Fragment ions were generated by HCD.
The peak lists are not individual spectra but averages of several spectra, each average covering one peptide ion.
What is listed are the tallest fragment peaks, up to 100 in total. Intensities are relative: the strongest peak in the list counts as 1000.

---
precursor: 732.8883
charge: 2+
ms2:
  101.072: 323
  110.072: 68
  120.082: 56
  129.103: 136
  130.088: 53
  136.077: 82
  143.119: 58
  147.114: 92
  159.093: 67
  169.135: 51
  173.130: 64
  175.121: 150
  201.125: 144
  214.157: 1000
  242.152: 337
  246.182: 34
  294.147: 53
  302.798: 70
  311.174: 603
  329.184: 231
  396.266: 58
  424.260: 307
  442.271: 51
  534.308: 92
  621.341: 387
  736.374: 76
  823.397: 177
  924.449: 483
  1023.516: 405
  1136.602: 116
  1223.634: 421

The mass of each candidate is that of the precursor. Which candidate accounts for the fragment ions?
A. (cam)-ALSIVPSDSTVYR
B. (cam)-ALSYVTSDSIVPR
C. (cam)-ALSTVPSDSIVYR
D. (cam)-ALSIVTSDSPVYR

D: (cam)-ALSIVTSDSPVYR.

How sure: very strong
Peak identities:
175.121  y1
534.308  y4
621.341  y5
736.374  y6
823.397  y7
924.449  y8
1023.516  y9
1136.602  y10
1223.634  y11
242.152  b2
329.184  b3
442.271  b4
311.174  b3-18
424.260  b4-18
101.072  a1
214.157  a2
173.130  int LS-28
201.125  int LS
136.077  Y immonium